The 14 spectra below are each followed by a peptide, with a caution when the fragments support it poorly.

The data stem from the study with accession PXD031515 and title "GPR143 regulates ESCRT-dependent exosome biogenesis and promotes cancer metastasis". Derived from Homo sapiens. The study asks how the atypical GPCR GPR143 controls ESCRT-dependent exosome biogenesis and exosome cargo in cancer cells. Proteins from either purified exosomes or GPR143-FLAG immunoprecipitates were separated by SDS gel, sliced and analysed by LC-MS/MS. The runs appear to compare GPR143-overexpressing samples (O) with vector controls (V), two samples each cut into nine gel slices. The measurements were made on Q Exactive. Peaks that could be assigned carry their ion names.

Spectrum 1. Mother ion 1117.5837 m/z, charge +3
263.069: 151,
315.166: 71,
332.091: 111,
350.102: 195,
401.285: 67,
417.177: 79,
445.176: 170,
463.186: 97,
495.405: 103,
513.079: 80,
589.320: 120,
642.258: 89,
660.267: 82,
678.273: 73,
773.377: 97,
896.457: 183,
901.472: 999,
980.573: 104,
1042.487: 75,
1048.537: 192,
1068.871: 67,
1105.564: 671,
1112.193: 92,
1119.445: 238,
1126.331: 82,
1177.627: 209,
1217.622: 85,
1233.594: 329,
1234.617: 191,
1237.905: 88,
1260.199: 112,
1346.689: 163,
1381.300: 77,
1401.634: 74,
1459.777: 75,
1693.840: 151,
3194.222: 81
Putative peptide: no confident match

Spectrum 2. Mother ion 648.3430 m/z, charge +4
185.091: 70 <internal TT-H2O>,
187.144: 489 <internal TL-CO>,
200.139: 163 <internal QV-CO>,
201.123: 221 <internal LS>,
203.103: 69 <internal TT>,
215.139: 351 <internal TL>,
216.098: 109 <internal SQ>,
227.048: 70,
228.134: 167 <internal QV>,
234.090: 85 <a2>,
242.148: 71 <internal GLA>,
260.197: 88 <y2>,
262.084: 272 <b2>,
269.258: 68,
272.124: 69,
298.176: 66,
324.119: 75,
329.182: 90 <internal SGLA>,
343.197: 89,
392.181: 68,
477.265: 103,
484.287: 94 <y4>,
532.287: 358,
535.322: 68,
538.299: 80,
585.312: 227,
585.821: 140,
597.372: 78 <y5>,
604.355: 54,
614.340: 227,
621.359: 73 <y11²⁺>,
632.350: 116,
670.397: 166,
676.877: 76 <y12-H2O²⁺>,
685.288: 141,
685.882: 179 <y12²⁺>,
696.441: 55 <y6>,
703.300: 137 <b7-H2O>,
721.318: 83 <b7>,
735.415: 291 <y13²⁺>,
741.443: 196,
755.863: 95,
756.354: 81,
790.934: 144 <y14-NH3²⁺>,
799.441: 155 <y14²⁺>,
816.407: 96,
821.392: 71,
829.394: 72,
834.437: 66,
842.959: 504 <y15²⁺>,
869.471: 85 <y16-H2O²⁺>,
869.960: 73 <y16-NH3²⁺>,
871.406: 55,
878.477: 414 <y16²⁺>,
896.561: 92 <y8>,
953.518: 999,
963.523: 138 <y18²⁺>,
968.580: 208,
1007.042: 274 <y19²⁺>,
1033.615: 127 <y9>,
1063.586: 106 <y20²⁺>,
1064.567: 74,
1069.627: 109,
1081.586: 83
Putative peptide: TC[+57.0215]TTLSGLASQVEAHHSLVLSHLK via the M+1 peak
Estimated probability: 99%
Chemical formula: C111H185N33O36S
Source protein: Divergent protein kinase domain 1B (DIPK1B, Q5VUD6)
Order not fixed by the main ion series: T1-C2, A14-H15, S17-L18, S21-H22, L23-K24

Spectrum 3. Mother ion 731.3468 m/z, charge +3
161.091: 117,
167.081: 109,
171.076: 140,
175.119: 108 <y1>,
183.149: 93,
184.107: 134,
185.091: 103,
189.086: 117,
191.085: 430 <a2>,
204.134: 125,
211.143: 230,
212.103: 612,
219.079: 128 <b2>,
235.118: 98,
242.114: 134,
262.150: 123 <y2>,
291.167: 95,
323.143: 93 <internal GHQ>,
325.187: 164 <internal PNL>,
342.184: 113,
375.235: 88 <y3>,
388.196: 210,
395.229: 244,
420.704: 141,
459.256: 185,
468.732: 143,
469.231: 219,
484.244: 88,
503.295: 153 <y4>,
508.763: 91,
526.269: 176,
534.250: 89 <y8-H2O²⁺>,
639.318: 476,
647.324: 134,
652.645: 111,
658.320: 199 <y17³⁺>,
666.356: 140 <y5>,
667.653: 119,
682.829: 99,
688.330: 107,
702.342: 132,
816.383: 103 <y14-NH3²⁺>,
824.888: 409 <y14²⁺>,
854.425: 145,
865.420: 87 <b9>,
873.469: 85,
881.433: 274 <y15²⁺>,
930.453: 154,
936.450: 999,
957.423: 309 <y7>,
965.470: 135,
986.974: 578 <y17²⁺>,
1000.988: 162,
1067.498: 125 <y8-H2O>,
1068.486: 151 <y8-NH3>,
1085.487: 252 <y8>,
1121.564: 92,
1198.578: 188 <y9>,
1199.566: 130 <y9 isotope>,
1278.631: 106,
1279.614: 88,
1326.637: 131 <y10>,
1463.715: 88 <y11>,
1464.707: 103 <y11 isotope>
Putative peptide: SMPNLGAGHQLQMC[+57.0215]YQISR via the M+1 peak
Estimated probability: 99%
Chemical formula: C91H147N29O28S3
Source protein: Adhesion G protein-coupled receptor L2 (ADGRL2, O95490)
Order not fixed by the main ion series: S1-M2, P3-N4, G6-G8, M13-C14

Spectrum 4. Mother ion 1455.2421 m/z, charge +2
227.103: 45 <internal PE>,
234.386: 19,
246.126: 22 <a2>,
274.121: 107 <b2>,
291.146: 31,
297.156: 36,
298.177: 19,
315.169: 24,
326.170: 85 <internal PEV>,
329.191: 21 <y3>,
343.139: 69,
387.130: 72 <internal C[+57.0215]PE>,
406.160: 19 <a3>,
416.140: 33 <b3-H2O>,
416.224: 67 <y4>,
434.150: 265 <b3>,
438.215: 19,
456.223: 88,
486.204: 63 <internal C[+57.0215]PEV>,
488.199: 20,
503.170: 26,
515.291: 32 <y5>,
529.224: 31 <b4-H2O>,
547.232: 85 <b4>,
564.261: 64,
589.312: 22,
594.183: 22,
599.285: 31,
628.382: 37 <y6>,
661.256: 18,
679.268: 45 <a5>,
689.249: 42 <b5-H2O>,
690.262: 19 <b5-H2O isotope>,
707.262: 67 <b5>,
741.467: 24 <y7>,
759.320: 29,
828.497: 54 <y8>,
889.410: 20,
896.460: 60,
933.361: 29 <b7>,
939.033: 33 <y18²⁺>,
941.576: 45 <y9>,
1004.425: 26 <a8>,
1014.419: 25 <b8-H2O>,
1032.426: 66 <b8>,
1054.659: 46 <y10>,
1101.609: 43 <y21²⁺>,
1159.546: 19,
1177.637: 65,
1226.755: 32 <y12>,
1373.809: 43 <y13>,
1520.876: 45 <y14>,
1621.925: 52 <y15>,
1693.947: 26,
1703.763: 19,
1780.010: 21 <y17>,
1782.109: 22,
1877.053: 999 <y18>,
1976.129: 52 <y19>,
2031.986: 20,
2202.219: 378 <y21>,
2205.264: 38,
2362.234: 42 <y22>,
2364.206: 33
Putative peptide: SWC[+57.0215]LC[+57.0215]PEVPSATFFTALLSLLVSGPR via the M+1 peak
Estimated probability: 99%
Chemical formula: C133H206N32O37S2
Source protein: Rhomboid domain-containing protein 2 (RHBDD2, Q6NTF9)
Order not fixed by the main ion series: S1-W2, P6-E7, S10-A11, T15-A16, G24-R26

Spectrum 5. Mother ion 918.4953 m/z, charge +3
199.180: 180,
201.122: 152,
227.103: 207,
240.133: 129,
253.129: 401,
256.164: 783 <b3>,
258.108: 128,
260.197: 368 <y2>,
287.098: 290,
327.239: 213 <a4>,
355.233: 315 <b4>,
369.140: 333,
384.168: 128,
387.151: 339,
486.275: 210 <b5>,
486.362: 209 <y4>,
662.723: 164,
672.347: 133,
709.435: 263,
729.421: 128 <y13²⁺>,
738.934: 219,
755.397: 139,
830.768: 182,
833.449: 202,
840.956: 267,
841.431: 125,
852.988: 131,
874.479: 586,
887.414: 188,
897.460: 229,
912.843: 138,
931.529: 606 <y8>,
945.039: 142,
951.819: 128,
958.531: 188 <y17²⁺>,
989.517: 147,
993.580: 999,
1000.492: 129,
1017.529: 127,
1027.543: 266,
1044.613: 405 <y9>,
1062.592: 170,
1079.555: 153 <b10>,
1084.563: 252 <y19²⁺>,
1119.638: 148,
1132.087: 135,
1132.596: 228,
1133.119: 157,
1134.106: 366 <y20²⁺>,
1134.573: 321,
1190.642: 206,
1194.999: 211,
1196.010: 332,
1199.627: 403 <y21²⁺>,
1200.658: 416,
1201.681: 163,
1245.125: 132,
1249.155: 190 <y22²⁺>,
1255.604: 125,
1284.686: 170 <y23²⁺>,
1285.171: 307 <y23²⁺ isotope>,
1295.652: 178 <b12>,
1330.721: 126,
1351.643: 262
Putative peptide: ALAVMVDHLESEKEGVIGC[+57.0215]LDLILK via the M+1 peak
Estimated probability: 99%
Chemical formula: C121H206N30O38S2
Source protein: Cytoskeleton-associated protein 5 (CKAP5, Q14008)
Order not fixed by the main ion series: A1-L2, D7-H8, L9-E10, S11-E12, K13-V16, G18-D21, L24-K25

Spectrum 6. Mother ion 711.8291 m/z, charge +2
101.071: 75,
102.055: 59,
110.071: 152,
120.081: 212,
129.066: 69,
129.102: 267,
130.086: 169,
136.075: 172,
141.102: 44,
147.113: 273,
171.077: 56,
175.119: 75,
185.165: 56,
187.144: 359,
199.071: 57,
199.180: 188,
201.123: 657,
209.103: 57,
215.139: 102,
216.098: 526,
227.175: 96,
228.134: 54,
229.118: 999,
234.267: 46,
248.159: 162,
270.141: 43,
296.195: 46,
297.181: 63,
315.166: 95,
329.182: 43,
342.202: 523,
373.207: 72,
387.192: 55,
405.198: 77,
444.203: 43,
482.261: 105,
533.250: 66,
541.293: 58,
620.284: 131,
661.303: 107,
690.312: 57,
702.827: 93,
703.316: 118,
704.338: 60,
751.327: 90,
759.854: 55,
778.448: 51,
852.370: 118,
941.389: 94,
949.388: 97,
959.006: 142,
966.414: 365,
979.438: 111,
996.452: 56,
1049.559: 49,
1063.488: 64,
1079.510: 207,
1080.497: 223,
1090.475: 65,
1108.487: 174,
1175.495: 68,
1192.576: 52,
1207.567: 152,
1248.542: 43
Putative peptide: not identified

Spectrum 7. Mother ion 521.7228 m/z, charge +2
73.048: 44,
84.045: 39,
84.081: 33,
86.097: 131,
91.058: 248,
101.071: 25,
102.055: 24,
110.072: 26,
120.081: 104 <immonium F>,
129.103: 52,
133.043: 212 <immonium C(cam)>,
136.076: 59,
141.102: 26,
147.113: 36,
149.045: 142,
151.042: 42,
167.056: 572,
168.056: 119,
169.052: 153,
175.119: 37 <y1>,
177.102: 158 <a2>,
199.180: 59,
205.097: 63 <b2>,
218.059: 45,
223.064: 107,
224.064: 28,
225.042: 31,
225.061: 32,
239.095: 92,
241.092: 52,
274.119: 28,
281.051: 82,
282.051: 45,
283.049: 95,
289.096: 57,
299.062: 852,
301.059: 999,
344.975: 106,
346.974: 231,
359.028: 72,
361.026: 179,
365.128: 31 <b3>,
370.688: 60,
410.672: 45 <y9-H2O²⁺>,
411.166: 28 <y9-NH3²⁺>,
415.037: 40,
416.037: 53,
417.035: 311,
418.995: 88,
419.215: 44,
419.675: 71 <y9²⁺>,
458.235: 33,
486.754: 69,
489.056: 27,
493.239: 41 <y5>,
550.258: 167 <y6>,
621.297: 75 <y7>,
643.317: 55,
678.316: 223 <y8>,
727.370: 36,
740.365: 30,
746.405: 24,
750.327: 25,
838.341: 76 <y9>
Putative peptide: GFC[+57.0215]GAGGSSSR
Estimated probability: 99%
Chemical formula: C40H63N15O16S
Source protein: Transmembrane protein 131 (TMEM131, Q92545)
Order not fixed by the main ion series: G1-F2, G7-S10

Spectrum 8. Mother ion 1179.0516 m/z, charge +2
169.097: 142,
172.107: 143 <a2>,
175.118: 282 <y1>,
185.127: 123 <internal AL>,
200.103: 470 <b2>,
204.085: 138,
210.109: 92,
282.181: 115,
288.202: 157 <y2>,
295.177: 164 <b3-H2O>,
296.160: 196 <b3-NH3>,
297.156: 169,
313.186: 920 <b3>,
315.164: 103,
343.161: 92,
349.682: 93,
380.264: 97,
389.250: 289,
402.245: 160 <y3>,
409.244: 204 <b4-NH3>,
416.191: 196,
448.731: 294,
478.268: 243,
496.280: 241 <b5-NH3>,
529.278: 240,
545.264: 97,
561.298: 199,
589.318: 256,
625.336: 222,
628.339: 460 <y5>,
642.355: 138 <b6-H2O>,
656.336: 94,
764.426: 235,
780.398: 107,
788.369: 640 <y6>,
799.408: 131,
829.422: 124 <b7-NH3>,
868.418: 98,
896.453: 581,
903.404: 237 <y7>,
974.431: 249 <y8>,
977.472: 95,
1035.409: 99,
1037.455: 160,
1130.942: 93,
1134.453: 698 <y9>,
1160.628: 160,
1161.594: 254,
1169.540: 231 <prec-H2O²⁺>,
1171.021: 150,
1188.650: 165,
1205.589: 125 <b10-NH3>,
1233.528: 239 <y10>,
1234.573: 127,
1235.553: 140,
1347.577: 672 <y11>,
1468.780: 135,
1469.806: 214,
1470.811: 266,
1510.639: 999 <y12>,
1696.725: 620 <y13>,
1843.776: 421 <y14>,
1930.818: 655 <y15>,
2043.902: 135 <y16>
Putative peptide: QALLSFWYNVC[+57.0215]ADC[+57.0215]PENIR via the M+1 peak
Estimated probability: 99%
Chemical formula: C104H154N28O31S2
Source protein: Ubiquitin carboxyl-terminal hydrolase 34 (USP34, Q70CQ2)
Order not fixed by the main ion series: Q1-A2, P15-E16

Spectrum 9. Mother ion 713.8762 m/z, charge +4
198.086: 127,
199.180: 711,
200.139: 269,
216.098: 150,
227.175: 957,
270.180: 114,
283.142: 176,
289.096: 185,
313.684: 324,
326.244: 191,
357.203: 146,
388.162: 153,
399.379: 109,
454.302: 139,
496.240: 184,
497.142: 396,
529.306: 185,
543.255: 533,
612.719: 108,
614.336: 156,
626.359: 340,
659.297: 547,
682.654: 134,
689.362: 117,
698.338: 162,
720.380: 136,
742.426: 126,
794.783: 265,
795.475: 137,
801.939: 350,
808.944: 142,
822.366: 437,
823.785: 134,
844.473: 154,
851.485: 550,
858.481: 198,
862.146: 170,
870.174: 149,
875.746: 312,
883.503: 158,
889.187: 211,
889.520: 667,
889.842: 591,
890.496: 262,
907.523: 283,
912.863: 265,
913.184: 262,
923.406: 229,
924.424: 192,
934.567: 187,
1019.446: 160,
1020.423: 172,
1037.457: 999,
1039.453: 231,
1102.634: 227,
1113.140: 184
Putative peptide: unassigned

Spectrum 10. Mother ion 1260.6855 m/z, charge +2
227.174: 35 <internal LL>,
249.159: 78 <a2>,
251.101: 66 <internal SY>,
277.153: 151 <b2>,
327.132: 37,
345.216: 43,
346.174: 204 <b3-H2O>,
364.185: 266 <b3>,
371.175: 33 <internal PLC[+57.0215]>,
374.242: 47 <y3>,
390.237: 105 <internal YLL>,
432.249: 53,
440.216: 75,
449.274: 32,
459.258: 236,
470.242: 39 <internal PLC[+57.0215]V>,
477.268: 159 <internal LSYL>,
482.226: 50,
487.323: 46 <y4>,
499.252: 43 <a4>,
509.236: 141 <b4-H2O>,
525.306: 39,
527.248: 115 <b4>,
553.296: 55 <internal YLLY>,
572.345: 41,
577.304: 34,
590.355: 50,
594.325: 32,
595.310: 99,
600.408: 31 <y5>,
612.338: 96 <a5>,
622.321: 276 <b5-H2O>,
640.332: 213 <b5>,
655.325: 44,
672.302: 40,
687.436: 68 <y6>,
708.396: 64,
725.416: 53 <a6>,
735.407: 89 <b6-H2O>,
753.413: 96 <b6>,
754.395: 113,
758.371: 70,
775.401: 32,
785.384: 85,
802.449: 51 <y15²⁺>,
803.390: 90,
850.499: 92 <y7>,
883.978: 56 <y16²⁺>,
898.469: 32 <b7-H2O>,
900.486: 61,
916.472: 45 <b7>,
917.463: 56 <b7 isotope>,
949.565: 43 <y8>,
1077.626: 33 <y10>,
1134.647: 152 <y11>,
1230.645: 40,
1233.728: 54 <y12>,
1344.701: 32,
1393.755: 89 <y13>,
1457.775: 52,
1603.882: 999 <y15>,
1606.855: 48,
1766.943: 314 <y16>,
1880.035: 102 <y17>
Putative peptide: YLSYLLYPLC[+57.0215]VGGAVYSLLNIK via the M+1 peak
Estimated probability: 99%
Chemical formula: C121H187N25O31S
Source protein: Lipid scramblase CLPTM1L (CLPTM1L, Q96KA5)
Order not fixed by the main ion series: Y1-L2, P8-L9, G13-A14, N20-K22

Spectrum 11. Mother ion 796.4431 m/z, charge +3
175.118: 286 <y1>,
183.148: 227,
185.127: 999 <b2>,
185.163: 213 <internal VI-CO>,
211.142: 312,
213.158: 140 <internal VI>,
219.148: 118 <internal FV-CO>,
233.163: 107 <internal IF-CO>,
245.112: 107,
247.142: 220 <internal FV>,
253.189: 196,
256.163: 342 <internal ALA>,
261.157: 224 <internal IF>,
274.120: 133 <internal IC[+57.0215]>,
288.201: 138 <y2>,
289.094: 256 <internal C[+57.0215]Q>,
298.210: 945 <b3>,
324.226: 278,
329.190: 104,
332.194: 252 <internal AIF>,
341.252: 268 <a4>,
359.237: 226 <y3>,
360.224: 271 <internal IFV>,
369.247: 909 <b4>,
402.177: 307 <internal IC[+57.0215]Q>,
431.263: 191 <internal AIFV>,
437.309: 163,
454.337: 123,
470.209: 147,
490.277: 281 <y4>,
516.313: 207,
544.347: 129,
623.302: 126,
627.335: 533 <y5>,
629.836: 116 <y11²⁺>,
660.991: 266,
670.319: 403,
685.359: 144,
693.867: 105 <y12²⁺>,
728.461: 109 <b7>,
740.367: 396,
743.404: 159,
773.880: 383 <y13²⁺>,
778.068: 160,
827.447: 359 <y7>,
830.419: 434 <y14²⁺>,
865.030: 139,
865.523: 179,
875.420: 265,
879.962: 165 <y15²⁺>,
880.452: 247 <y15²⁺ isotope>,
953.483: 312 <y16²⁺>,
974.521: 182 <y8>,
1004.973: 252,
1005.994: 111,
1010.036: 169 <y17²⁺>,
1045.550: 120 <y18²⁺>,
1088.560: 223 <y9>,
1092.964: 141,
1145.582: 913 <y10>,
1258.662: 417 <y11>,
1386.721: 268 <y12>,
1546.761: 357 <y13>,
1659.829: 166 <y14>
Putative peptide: LALAIFVIC[+57.0215]QLGNFSIHMALR
Estimated probability: 99%
Chemical formula: C110H179N29O26S2
Source protein: Very-long-chain enoyl-CoA reductase (TECR, Q9NZ01)
Order not fixed by the main ion series: L1-A2, S15-I16

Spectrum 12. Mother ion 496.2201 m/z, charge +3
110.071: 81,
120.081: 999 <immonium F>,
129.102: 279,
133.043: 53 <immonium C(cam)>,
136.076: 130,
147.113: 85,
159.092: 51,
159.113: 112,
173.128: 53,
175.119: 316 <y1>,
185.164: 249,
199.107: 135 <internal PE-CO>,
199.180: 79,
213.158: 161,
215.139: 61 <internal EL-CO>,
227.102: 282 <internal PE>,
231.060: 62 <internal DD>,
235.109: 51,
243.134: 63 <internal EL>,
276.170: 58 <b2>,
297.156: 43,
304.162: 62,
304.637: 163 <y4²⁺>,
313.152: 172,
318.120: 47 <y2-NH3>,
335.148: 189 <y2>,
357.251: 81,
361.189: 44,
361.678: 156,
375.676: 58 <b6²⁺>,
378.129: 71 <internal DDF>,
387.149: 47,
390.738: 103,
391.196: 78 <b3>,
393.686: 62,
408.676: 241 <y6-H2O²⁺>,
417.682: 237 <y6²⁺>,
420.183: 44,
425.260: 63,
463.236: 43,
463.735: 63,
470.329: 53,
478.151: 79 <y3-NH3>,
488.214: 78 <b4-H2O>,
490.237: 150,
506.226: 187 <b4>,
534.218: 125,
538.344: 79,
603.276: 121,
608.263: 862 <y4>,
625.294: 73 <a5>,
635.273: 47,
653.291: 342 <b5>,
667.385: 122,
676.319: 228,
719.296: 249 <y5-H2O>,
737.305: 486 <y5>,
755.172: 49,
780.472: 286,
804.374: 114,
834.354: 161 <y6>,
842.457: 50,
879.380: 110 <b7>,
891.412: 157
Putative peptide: FKDDFPELC[+57.0215]C[+57.0215]R
Estimated probability: 99%
Chemical formula: C64H95N17O20S2
Source protein: Serine/threonine-protein kinase ATR (ATR, Q13535)
Order not fixed by the main ion series: F1-K2, L8-C9

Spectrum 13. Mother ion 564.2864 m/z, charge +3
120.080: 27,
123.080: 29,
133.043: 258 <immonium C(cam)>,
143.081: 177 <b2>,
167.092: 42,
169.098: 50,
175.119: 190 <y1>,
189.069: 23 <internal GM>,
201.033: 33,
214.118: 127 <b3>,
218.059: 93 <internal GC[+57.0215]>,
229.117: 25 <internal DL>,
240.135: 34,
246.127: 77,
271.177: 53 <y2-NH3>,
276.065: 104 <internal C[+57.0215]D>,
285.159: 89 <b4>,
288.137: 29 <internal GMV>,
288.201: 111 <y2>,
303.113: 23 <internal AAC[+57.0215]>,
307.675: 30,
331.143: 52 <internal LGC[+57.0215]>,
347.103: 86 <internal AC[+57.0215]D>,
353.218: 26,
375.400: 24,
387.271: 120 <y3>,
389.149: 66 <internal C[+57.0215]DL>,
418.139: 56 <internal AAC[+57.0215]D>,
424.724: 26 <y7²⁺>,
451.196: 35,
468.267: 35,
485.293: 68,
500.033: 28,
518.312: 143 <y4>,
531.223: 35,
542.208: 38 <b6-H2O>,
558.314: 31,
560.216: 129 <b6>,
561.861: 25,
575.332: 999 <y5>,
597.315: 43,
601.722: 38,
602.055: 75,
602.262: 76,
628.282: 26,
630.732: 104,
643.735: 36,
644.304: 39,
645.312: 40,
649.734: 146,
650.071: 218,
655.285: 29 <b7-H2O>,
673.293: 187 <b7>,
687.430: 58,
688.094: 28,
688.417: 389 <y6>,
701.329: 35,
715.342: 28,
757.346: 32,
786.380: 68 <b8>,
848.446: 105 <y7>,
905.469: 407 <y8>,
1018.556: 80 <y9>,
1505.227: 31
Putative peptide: AAAAC[+57.0215]DLLGC[+57.0215]LGMVIR
Estimated probability: 99%
Chemical formula: C70H123N21O21S3
Source protein: G-protein coupled receptor 143 (GPR143, P51810)
Order not fixed by the main ion series: C5-D6

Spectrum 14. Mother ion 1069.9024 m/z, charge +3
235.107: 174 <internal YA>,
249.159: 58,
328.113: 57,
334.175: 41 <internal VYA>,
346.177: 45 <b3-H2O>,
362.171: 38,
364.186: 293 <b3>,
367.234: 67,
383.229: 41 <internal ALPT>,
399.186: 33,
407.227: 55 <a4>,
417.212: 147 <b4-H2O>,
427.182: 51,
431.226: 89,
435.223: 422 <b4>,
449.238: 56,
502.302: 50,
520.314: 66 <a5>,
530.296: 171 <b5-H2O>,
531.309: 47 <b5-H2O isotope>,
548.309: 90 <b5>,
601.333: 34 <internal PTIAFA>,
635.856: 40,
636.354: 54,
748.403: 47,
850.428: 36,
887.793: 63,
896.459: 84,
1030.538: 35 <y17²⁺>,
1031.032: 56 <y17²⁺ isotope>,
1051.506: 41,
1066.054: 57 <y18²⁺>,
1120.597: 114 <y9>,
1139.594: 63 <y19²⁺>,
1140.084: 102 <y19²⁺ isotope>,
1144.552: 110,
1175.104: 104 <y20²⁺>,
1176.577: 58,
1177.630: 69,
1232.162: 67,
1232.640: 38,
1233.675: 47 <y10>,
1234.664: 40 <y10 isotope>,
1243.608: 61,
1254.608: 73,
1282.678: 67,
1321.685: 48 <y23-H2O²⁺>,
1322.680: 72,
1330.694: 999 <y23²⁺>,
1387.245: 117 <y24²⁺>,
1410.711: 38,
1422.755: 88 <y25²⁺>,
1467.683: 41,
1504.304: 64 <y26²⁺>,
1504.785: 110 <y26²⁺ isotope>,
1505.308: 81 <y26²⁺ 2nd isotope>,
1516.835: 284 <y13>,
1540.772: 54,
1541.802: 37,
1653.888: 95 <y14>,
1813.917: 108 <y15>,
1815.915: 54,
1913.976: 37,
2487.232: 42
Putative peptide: TVYALPTIAFAFVC[+57.0215]HPSVLPIYSELKDR
Estimated probability: 99%
Chemical formula: C151H231N35O40S
Source protein: Sodium-coupled neutral amino acid symporter 1 (SLC38A1, Q9H2H9)
Order not fixed by the main ion series: T1-V2, P6-I8, F12-V13, P16-V18, P20-R28